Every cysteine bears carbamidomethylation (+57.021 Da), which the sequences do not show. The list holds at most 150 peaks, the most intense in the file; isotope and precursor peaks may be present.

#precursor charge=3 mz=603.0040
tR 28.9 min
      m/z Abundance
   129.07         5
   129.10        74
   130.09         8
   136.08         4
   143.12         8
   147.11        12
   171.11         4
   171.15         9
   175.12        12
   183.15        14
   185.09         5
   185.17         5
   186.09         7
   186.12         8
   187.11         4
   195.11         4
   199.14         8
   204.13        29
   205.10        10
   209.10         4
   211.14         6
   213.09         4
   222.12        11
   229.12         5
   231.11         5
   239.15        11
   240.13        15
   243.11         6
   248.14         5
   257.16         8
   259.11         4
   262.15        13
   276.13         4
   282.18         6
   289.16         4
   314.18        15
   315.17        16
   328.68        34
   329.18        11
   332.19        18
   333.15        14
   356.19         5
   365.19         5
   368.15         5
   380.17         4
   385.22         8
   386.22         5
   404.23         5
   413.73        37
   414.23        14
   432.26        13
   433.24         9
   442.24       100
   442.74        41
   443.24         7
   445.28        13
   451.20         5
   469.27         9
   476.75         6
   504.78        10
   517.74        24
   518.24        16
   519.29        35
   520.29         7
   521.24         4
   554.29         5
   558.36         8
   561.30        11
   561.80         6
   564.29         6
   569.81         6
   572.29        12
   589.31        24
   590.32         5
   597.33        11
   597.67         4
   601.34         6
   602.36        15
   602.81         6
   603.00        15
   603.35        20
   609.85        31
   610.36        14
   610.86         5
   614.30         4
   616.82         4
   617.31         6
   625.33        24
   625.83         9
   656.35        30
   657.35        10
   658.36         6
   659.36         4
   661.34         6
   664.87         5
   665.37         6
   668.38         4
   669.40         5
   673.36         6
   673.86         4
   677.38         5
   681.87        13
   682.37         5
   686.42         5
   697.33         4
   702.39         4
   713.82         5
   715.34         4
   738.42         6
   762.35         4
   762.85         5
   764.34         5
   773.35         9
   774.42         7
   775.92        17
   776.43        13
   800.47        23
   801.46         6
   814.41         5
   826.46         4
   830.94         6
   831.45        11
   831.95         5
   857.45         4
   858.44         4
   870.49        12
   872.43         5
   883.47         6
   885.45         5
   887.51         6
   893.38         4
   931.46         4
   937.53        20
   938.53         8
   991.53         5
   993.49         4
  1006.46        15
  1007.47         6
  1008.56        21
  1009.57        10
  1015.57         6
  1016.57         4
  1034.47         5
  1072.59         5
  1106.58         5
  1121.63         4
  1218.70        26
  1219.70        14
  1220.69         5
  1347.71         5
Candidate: KQFGQPIAHNQLLQGK
Confidence: 99%
Mass error: +0.1 ppm
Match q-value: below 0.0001
Observed mass: 1805.990 Da
Fragment ions:
y1-18 129.10
y1-17 130.09
y1 147.11
int(PI-28) 183.15
int(GQ) 186.09
y2-18 186.12
y2-17 187.11
y2 204.13
int(FG) 205.10
int(AH) 209.10
int(PI) 211.14
b4-18^2 222.12
b2-18 239.15
b2-17 240.13
int(NQ) 243.11
int(QF-28) 248.14
b2 257.16
int(QF) 276.13
int(PIA) 282.18
y3-18 314.18
y3-17 315.17
y3 332.19
int(QFG) 333.15
int(NQL) 356.19
int(HNQ) 380.17
b3 404.23
y4 445.28
int(AHNQ) 451.20
y8^2 469.27
y9^2 504.78
y5 558.36
b10^2 561.30
b5-17 572.29
b5 589.31
b5 M+1 590.32
parent-17^3 597.33
parent-17^3 M+1 597.67
y11-17^2 601.34
parent^3 603.00
y11^2 609.85
y11^2 M+1 610.36
y11^2 M+2 610.86
b11-17^2 616.82
b11-17^2 M+1 617.31
b11^2 625.33
b11^2 M+1 625.83
int(PIAHNQ) 661.34
y12-17^2 665.37
y6-17 669.40
b12-17^2 673.36
b12^2 681.87
b12^2 M+1 682.37
y6 686.42
y13^2 702.39
b13^2 738.42
y14^2 775.92
y7 800.47
y7 M+1 801.46
b15^2 830.94
y15-17^2 831.45
y15-17^2 M+1 831.95
b8 870.49
y8 937.53
y8 M+1 938.53
y9-17 991.53
y9 1008.56
y9 M+1 1009.57
y11 1218.70
y11 M+1 1219.70

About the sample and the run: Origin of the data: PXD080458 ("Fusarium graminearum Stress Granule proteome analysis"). The sample derives from Fusarium graminearum. Sample details: extract: stress granule-enriched fraction. Digestion was done with trypsin. What were the spectra measured on? Q Exactive.